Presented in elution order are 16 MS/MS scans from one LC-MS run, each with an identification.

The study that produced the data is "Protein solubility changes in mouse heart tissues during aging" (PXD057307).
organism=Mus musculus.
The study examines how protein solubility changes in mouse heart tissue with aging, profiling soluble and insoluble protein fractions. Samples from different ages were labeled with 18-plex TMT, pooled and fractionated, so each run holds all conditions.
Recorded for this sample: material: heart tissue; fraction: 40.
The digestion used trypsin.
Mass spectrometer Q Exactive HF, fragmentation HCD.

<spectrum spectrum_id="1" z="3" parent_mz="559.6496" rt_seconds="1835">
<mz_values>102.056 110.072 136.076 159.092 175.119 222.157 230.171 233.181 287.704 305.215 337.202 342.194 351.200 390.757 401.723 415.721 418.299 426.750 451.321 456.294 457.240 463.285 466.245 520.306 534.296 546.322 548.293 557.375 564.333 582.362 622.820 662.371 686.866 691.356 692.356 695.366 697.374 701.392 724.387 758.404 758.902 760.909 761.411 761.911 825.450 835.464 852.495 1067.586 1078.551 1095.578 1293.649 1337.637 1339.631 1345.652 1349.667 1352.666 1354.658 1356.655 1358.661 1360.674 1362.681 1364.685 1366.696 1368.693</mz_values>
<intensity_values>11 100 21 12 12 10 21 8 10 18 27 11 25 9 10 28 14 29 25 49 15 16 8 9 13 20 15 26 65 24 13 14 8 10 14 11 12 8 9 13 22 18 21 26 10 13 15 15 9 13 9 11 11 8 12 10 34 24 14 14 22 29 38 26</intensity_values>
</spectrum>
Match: [TMTpro]-IRYDNEMK[TMTpro]
Confidence: 0.98
Modifications: a TMTpro tag on the N-terminus and a TMTpro tag on K8 | Error: +3.4 ppm | Intensity explained: 22% | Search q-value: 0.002 | Taxon: Mus musculus | Neutral mass: 1675.927 Da
Assigned peaks: 451.32 y1, 582.36 y2, 825.45 y4, 418.30 b1, 287.70 b2++, 852.50 b4, 426.75 b4++, 1095.58 b6, 548.29 b6++, 557.38 b2-NH3, 835.46 b4-NH3, 1078.55 b6-NH3, 1067.59 a6, 102.06 Imm-E, 136.08 Imm-Y, 305.22 cleaved tag

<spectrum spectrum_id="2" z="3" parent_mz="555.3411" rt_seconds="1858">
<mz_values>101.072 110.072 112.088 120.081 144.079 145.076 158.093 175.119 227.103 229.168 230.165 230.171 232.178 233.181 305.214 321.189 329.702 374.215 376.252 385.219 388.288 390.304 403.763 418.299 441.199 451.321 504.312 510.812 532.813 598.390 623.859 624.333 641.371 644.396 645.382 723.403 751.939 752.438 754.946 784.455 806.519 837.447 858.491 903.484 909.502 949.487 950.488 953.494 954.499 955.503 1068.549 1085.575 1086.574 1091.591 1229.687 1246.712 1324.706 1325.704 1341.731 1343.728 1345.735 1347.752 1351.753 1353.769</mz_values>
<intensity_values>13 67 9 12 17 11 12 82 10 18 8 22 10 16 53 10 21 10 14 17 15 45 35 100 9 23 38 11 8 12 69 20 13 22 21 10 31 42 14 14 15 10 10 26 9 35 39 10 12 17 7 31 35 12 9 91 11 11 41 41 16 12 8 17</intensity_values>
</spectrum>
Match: [TMTpro]-IPEVDK[TMTpro]AQR
Confidence: 0.98
Modifications: a TMTpro tag on the N-terminus and a TMTpro tag on K6 | Error: +6.0 ppm | Intensity explained: 39% | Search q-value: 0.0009 | Taxon: Mus musculus | Neutral mass: 1663.001 Da
Assigned peaks: 175.12 y1, 374.22 y3, 806.52 y4, 403.76 y4++, 510.81 y6++, 1246.71 y8, 623.86 y8++, 418.30 b1, 644.40 b3, 858.49 b5, 158.09 y1-NH3, 1229.69 y8-NH3, 390.30 a1, 441.20 int. PEVD, 101.07 Imm-Q, 112.09 Imm-R-NH3, 305.21 cleaved tag

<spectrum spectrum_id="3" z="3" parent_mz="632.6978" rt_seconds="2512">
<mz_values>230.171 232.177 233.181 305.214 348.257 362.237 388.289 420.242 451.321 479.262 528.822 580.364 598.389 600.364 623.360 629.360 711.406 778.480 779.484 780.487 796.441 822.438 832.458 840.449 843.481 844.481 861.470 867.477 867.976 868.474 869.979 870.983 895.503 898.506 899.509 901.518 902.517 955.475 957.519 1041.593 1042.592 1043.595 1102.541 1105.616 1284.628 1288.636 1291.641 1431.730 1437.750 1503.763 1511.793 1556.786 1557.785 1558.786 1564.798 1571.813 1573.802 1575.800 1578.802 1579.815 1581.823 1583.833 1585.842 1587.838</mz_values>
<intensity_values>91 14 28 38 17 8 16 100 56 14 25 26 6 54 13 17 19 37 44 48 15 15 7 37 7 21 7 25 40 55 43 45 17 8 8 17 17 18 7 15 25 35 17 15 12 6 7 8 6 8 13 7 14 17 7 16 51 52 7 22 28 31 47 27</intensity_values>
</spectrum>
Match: [TMTpro]-GK[TMTpro]FDEMEK[TMTpro]
Confidence: 0.90
Modifications: a TMTpro tag on the N-terminus, a TMTpro tag on K2 and a TMTpro tag on K8 | Error: +3.8 ppm | Intensity explained: 16% | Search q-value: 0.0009 | Taxon: Mus musculus | Neutral mass: 1895.072 Da
Assigned peaks: 451.32 y1, 580.36 y2, 711.41 y3, 840.45 y4, 955.48 y5, 1102.54 y6, 362.24 b1, 528.82 b4++, 822.44 y4-H2O, 305.21 cleaved tag

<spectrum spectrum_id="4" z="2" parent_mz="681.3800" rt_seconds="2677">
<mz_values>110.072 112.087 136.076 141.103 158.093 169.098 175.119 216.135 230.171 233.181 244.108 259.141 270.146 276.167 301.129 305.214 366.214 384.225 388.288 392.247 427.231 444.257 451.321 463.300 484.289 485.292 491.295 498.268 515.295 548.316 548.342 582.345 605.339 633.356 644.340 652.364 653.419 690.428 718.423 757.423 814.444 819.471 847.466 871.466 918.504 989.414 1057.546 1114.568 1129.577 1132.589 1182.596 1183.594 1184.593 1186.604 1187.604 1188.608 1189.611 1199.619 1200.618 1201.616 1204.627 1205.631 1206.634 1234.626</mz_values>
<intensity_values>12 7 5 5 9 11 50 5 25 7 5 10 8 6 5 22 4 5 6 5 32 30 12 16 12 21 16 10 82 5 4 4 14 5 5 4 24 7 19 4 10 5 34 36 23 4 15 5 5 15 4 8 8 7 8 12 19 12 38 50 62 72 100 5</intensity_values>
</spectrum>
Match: [TMTpro]-WGGLEAPATR
Confidence: 0.99
Modifications: a TMTpro tag on the N-terminus | Error: +2.2 ppm | Intensity explained: 42% | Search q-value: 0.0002 | Taxon: Mus musculus | Neutral mass: 1360.745 Da
Assigned peaks: 175.12 y1, 276.17 y2, 444.26 y4, 515.30 y5, 644.34 y6, 757.42 y7, 814.44 y8, 871.47 y9, 491.30 b1, 548.32 b2, 605.34 b3, 718.42 b4, 847.47 b5, 918.50 b6, 158.09 y1-NH3, 259.14 y2-NH3, 427.23 y4-NH3, 498.27 y5-NH3, 463.30 a1, 690.43 a4, 819.47 a5, 270.15 int. PAT, 112.09 Imm-R-NH3, 305.21 cleaved tag

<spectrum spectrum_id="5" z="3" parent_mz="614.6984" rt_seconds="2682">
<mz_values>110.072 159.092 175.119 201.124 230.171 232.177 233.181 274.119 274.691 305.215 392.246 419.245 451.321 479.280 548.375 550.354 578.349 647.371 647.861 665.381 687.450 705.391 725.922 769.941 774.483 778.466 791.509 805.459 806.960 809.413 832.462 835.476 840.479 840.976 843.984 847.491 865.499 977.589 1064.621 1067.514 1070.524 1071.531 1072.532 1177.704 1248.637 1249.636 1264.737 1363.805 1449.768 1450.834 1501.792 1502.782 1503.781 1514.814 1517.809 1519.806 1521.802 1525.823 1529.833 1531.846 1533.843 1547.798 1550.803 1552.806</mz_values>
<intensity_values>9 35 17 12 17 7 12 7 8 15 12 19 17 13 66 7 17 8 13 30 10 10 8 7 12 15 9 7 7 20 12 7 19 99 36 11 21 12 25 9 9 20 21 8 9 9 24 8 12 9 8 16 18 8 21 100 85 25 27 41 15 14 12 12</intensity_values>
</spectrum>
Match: [TMTpro]-SSVSLSWSRPK[TMTpro]
Confidence: 0.99
Modifications: a TMTpro tag on the N-terminus and a TMTpro tag on K11 | Error: +4.2 ppm | Intensity explained: 34% | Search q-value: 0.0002 | Taxon: Mus musculus | Neutral mass: 1841.073 Da
Assigned peaks: 451.32 y1, 548.38 y2, 274.69 y2++, 791.51 y4, 977.59 y5, 1064.62 y6, 1177.70 y7, 1264.74 y8, 1363.81 y9, 1450.83 y10, 725.92 y10++, 392.25 b1, 479.28 b2, 578.35 b3, 665.38 b4, 778.47 b5, 865.50 b6, 647.86 b9++, 687.45 y3-NH3, 774.48 y4-NH3, 647.37 b4-H2O, 847.49 b6-H2O, 550.35 a3, 159.09 Imm-W, 305.22 cleaved tag

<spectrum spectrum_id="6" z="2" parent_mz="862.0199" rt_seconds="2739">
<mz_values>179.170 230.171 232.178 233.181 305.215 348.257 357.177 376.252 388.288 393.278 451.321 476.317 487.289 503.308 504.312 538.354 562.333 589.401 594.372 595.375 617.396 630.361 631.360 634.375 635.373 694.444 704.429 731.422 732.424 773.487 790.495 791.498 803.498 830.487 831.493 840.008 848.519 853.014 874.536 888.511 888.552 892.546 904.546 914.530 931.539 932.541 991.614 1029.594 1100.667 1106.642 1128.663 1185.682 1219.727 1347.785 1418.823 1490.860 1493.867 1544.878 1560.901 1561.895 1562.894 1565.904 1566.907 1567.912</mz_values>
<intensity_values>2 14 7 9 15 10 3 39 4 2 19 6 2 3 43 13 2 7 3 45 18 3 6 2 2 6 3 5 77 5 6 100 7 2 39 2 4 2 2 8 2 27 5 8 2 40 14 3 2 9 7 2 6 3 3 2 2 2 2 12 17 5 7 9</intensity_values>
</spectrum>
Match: [TMTpro]-AQIDVTPVGSK[TMTpro]
Confidence: 0.99
Modifications: a TMTpro tag on the N-terminus and a TMTpro tag on K11 | Error: +4.6 ppm | Intensity explained: 79% | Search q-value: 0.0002 | Taxon: Mus musculus | Neutral mass: 1722.025 Da
Assigned peaks: 451.32 y1, 538.35 y2, 595.38 y3, 694.44 y4, 791.50 y5, 892.55 y6, 991.61 y7, 1106.64 y8, 1219.73 y9, 1347.79 y10, 376.25 b1, 504.31 b2, 617.40 b3, 732.42 b4, 831.49 b5, 932.54 b6, 1029.59 b7, 1128.66 b8, 1185.68 b9, 773.49 y5-H2O, 874.54 y6-H2O, 487.29 b2-NH3, 914.53 b6-H2O, 348.26 a1, 476.32 a2, 589.40 a3, 704.43 a4, 803.50 a5, 904.55 a6, 1100.67 a8, 853.01 p-H2O++, 357.18 int. QID, 305.22 cleaved tag

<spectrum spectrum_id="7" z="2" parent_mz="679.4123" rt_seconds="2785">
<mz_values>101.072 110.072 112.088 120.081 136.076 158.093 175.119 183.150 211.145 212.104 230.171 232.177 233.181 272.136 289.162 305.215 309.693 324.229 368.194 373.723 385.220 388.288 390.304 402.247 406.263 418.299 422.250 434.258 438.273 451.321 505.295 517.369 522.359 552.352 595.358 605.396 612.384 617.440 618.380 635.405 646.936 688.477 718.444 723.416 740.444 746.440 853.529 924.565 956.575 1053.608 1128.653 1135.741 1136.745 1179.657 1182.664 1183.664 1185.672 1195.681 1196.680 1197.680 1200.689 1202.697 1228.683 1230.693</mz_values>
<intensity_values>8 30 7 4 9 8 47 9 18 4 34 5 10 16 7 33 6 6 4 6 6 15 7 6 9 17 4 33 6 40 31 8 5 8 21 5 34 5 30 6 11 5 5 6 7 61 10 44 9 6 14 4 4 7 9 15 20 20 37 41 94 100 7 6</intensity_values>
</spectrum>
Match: [TMTpro]-EALQPLINR
Confidence: 0.99
Modifications: a TMTpro tag on the N-terminus | Error: +3.7 ppm | Intensity explained: 41% | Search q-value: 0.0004 | Taxon: Mus musculus | Neutral mass: 1356.810 Da
Assigned peaks: 175.12 y1, 289.16 y2, 402.25 y3, 612.38 y5, 740.44 y6, 853.53 y7, 924.57 y8, 434.26 b1, 505.30 b2, 618.38 b3, 746.44 b4, 956.58 b6, 158.09 y1-NH3, 272.14 y2-NH3, 385.22 y3-NH3, 595.36 y5-NH3, 723.42 y6-NH3, 406.26 a1, 718.44 a4, 324.23 int. PLI, 438.27 int. PLIN, 101.07 Imm-Q, 112.09 Imm-R-NH3, 305.22 cleaved tag

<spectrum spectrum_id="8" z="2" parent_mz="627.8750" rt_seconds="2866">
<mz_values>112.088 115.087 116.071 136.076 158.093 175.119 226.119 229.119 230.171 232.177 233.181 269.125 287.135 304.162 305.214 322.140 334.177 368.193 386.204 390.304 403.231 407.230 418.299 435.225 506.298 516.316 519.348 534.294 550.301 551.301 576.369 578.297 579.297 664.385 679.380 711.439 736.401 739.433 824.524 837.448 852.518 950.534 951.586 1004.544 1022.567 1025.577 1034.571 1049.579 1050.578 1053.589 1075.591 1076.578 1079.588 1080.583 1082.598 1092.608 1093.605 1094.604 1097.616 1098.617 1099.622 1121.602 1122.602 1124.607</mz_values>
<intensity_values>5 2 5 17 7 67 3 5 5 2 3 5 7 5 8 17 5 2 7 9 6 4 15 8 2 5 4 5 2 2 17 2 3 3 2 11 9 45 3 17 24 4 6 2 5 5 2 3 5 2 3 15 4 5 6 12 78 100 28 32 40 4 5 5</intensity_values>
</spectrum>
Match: [TMTpro]-ITGYIVER
Confidence: 0.99
Modifications: a TMTpro tag on the N-terminus | Error: +4.0 ppm | Intensity explained: 43% | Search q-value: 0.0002 | Taxon: Mus musculus | Neutral mass: 1253.735 Da
Assigned peaks: 175.12 y1, 304.16 y2, 403.23 y3, 516.32 y4, 679.38 y5, 736.40 y6, 837.45 y7, 418.30 b1, 519.35 b2, 576.37 b3, 739.43 b4, 852.52 b5, 951.59 b6, 158.09 y1-NH3, 287.14 y2-NH3, 386.20 y3-NH3, 390.30 a1, 711.44 a4, 824.52 a5, 322.14 int. TGY, 334.18 int. GYI, 435.23 int. TGYI, 112.09 Imm-R-NH3, 136.08 Imm-Y, 305.21 cleaved tag

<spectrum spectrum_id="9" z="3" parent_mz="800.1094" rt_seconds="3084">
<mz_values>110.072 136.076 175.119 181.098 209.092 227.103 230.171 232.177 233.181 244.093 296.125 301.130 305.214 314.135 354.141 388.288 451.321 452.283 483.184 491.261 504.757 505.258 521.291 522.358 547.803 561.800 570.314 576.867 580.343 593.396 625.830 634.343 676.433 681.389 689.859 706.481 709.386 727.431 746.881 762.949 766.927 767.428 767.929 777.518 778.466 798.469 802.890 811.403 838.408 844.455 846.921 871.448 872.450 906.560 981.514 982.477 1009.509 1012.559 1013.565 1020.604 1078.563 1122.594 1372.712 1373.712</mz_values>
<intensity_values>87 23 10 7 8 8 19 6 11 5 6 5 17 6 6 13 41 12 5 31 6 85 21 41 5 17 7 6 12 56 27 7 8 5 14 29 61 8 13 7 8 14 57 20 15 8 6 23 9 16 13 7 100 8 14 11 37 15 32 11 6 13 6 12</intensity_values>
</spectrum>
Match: [TMTpro]-FQEYHIQQNEALAAK[TMTpro]
Confidence: 0.99
Modifications: a TMTpro tag on the N-terminus and a TMTpro tag on K15 | Error: +5.2 ppm | Intensity explained: 67% | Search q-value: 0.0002 | Taxon: Mus musculus | Neutral mass: 2397.306 Da
Assigned peaks: 451.32 y1, 522.36 y2, 593.40 y3, 706.48 y4, 777.52 y5, 906.56 y6, 1020.60 y7, 452.28 b1, 580.34 b2, 709.39 b3, 872.45 b4, 1009.51 b5, 505.26 b5++, 1122.59 b6, 561.80 b6++, 625.83 b7++, 689.86 b8++, 746.88 b9++, 811.40 b10++, 846.92 b11++, 802.89 b10-NH3++, 838.41 b11-NH3++, 681.39 a3, 844.46 a4, 981.51 a5, 244.09 int. NE, 301.13 int. YH, 110.07 Imm-H, 136.08 Imm-Y, 305.21 cleaved tag

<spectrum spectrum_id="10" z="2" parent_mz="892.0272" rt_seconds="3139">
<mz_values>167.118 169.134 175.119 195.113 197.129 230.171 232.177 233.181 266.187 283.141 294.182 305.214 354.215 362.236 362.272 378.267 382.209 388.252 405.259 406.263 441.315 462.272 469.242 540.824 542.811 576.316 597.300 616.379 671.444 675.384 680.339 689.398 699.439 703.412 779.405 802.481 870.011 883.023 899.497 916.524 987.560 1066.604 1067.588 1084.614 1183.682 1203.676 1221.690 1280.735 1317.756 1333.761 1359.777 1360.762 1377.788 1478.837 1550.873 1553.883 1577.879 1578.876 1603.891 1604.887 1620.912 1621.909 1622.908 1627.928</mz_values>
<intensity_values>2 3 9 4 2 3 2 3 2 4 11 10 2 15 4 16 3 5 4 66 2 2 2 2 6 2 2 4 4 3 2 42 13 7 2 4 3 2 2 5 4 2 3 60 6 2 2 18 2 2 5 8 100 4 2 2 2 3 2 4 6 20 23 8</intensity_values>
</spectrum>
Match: [TMTpro]-TPPVPANVSGATVLR
Confidence: 0.99
Modifications: a TMTpro tag on the N-terminus | Error: +4.2 ppm | Intensity explained: 76% | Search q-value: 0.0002 | Taxon: Mus musculus | Neutral mass: 1782.040 Da
Assigned peaks: 175.12 y1, 616.38 y6, 703.41 y7, 802.48 y8, 916.52 y9, 987.56 y10, 1084.61 y11, 542.81 y11++, 1183.68 y12, 1280.74 y13, 1377.79 y14, 689.40 y14++, 406.26 b1, 699.44 b4, 899.50 y9-NH3, 1066.60 y11-H2O, 1067.59 y11-NH3, 1359.78 y14-H2O, 1360.76 y14-NH3, 378.27 a1, 671.44 a4, 883.02 p-H2O++, 167.12 int. PP-CO, 169.13 int. PV-CO, 195.11 int. PP, 197.13 int. PV, 283.14 int. PAN, 294.18 int. PPV, 382.21 int. VPAN, 462.27 int. PPVPA, 469.24 int. PANVS, 576.32 int. PPVPAN, 305.21 cleaved tag

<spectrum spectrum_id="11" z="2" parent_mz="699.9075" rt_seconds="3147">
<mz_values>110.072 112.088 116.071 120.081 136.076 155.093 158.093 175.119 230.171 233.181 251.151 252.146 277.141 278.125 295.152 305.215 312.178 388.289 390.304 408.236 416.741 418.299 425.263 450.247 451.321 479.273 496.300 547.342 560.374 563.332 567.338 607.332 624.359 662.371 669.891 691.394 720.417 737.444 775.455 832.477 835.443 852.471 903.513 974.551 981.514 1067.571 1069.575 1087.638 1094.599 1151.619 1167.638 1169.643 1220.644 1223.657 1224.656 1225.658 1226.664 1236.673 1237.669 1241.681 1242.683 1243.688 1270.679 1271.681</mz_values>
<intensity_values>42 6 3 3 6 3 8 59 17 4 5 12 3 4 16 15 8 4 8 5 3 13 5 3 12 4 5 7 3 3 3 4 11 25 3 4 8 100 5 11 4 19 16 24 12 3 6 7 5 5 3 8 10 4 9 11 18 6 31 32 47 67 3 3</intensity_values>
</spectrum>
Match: [TMTpro]-LEDLGAALHR
Confidence: 0.99
Modifications: a TMTpro tag on the N-terminus | Error: +3.8 ppm | Intensity explained: 56% | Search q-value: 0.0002 | Taxon: Mus musculus | Neutral mass: 1397.800 Da
Assigned peaks: 175.12 y1, 312.18 y2, 425.26 y3, 496.30 y4, 567.34 y5, 624.36 y6, 737.44 y7, 852.47 y8, 981.51 y9, 418.30 b1, 547.34 b2, 662.37 b3, 775.46 b4, 832.48 b5, 903.51 b6, 974.55 b7, 1087.64 b8, 158.09 y1-NH3, 295.15 y2-NH3, 408.24 y3-NH3, 479.27 y4-NH3, 607.33 y6-NH3, 720.42 y7-NH3, 835.44 y8-NH3, 390.30 a1, 691.39 p-NH3++, 251.15 int. LH, 110.07 Imm-H, 112.09 Imm-R-NH3, 305.22 cleaved tag

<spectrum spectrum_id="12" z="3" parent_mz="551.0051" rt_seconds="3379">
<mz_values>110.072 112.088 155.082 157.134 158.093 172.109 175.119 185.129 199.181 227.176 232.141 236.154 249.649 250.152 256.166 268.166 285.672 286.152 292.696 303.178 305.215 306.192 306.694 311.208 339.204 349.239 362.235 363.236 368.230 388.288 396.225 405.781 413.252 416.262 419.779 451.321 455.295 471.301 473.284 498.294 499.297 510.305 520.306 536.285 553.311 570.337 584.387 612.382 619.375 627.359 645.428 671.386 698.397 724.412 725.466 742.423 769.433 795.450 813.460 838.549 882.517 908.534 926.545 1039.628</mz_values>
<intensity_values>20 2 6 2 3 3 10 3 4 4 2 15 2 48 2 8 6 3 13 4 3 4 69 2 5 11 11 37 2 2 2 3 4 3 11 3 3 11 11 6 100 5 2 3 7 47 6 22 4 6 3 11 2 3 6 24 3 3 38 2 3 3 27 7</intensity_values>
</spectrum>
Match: [TMTpro]-GHLLLAATPGLAGR
Confidence: 0.99
Modifications: a TMTpro tag on the N-terminus | Error: +2.0 ppm | Intensity explained: 86% | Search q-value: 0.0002 | Taxon: Mus musculus | Neutral mass: 1649.993 Da
Assigned peaks: 175.12 y1, 232.14 y2, 303.18 y3, 416.26 y4, 473.28 y5, 570.34 y6, 285.67 y6++, 671.39 y7, 742.42 y8, 813.46 y9, 926.55 y10, 1039.63 y11, 362.24 b1, 499.30 b2, 250.15 b2++, 612.38 b3, 306.69 b3++, 725.47 b4, 363.24 b4++, 838.55 b5, 419.78 b5++, 455.30 b6++, 158.09 y1-NH3, 286.15 y3-NH3, 553.31 y6-NH3, 724.41 y8-H2O, 795.45 y9-H2O, 908.53 y10-H2O, 471.30 a2, 584.39 a3, 155.08 int. PG, 157.13 int. LA-CO, 185.13 int. LA, 199.18 int. LL-CO, 227.18 int. LL, 256.17 int. LAA, 268.17 int. PGL, 339.20 int. PGLA, 396.23 int. PGLAG, 110.07 Imm-H, 112.09 Imm-R-NH3, 305.22 cleaved tag

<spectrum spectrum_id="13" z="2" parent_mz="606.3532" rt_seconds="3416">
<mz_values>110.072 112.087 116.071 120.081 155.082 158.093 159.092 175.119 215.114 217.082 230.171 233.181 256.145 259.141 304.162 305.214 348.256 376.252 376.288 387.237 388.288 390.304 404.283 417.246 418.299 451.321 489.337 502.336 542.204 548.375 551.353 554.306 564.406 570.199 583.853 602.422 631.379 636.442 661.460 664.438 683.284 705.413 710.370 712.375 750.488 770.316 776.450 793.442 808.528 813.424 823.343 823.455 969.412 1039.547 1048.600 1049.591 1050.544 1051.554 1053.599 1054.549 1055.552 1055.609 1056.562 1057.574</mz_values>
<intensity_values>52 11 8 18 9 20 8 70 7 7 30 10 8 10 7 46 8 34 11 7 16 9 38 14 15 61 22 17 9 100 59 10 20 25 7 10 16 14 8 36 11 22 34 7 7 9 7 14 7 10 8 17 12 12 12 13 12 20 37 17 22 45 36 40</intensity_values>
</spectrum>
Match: [TMTpro]-FEEILTR
Confidence: 0.98
Modifications: a TMTpro tag on the N-terminus | Error: +3.0 ppm | Intensity explained: 20% | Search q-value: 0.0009 | Taxon: Mus musculus | Neutral mass: 1210.692 Da
Assigned peaks: 175.12 y1, 502.34 y4, 631.38 y5, 710.37 b3, 823.46 b4, 158.09 y1-NH3, 259.14 y2-NH3, 112.09 Imm-R-NH3, 120.08 Imm-F, 305.21 cleaved tag

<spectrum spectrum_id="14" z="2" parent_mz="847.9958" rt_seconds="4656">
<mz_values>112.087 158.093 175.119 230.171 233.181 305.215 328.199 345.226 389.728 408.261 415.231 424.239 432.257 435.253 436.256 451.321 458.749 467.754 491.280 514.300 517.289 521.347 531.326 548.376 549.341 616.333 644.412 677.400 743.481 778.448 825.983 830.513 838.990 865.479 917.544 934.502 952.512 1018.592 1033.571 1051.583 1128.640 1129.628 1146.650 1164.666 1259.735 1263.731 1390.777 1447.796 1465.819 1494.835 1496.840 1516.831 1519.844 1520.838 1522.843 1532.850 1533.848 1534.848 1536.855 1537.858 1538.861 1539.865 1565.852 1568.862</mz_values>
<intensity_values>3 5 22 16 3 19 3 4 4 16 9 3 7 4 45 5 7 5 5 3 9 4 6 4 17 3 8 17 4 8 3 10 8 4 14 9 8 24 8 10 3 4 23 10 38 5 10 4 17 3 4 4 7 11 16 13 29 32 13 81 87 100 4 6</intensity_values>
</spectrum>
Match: [TMTpro]-MLQTSSVLVSGLR
Confidence: 0.99
Modifications: a TMTpro tag on the N-terminus | Error: +2.9 ppm | Intensity explained: 43% | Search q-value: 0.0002 | Taxon: Mus musculus | Neutral mass: 1693.977 Da
Assigned peaks: 175.12 y1, 345.23 y3, 432.26 y4, 531.33 y5, 644.41 y6, 743.48 y7, 830.51 y8, 917.54 y9, 1018.59 y10, 1146.65 y11, 1259.74 y12, 436.26 b1, 549.34 b2, 677.40 b3, 778.45 b4, 865.48 b5, 952.51 b6, 1051.58 b7, 1164.67 b8, 1263.73 b9, 158.09 y1-NH3, 328.20 y3-NH3, 415.23 y4-NH3, 514.30 y5-NH3, 1128.64 y11-H2O, 1129.63 y11-NH3, 934.50 b6-H2O, 1033.57 b7-H2O, 408.26 a1, 521.35 a2, 838.99 p-H2O++, 112.09 Imm-R-NH3, 305.22 cleaved tag

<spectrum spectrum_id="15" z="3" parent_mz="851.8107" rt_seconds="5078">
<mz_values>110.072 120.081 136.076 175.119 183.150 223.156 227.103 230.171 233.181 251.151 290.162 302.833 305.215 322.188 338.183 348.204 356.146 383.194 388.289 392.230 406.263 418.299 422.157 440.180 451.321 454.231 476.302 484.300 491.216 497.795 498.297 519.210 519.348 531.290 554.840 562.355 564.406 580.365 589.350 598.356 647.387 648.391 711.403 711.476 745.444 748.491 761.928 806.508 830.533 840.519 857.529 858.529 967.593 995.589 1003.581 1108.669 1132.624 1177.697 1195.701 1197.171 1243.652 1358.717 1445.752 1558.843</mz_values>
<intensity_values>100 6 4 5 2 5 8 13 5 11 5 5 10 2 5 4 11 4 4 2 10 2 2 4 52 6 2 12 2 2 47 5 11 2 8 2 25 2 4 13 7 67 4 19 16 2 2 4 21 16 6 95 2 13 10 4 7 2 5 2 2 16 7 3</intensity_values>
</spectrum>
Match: [TMTpro]-TIEPIHLSPEEYEFLK[TMTpro]
Confidence: 0.99
Modifications: a TMTpro tag on the N-terminus and a TMTpro tag on K16 | Error: +3.1 ppm | Intensity explained: 86% | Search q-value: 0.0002 | Taxon: Mus musculus | Neutral mass: 2552.410 Da
Assigned peaks: 451.32 y1, 564.41 y2, 711.48 y3, 840.52 y4, 1003.58 y5, 1132.62 y6, 1358.72 y8, 1445.75 y9, 1558.84 y10, 406.26 b1, 519.35 b2, 648.39 b3, 745.44 b4, 858.53 b5, 995.59 b6, 498.30 b6++, 1108.67 b7, 554.84 b7++, 1195.70 b8, 598.36 b8++, 711.40 b10++, 1243.65 y7-H2O, 1177.70 b8-H2O, 589.35 b8-H2O++, 830.53 a5, 967.59 a6, 223.16 int. IH-CO, 227.10 int. EP, 251.15 int. IH, 338.18 int. HLS, 348.20 int. PIH, 356.15 int. PEE, 422.16 int. EEY, 440.18 int. YEF, 519.21 int. PEEY, 110.07 Imm-H, 120.08 Imm-F, 136.08 Imm-Y, 305.22 cleaved tag

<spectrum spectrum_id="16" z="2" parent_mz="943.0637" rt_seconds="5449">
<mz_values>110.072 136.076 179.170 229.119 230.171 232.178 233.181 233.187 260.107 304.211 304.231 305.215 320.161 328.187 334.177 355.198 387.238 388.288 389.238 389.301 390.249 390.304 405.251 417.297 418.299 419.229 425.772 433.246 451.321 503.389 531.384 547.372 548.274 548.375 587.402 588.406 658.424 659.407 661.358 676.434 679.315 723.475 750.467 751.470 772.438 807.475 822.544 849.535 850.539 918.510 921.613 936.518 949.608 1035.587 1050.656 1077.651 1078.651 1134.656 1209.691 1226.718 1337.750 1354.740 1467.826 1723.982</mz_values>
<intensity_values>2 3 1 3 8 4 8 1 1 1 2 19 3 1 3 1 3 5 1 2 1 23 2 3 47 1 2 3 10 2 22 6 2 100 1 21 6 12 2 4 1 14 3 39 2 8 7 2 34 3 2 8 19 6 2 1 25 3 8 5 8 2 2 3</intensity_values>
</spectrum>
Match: [TMTpro]-ILGYVVEMQPK[TMTpro]
Confidence: 0.99
Modifications: a TMTpro tag on the N-terminus and a TMTpro tag on K11 | Error: +4.7 ppm | Intensity explained: 86% | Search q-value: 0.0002 | Taxon: Mus musculus | Neutral mass: 1884.113 Da
Assigned peaks: 451.32 y1, 548.38 y2, 676.43 y3, 807.48 y4, 936.52 y5, 1035.59 y6, 1134.66 y7, 1354.74 y9, 1467.83 y10, 418.30 b1, 531.38 b2, 588.41 b3, 751.47 b4, 850.54 b5, 949.61 b6, 1078.65 b7, 1209.69 b8, 1337.75 b9, 658.42 y3-H2O, 659.41 y3-NH3, 918.51 y5-H2O, 390.30 a1, 503.39 a2, 723.48 a4, 822.54 a5, 921.61 a6, 1050.66 a7, 229.12 int. VE, 260.11 int. MQ, 320.16 int. GYV, 328.19 int. VVE, 334.18 int. LGY, 419.23 int. GYVV, 433.25 int. LGYV, 136.08 Imm-Y, 305.22 cleaved tag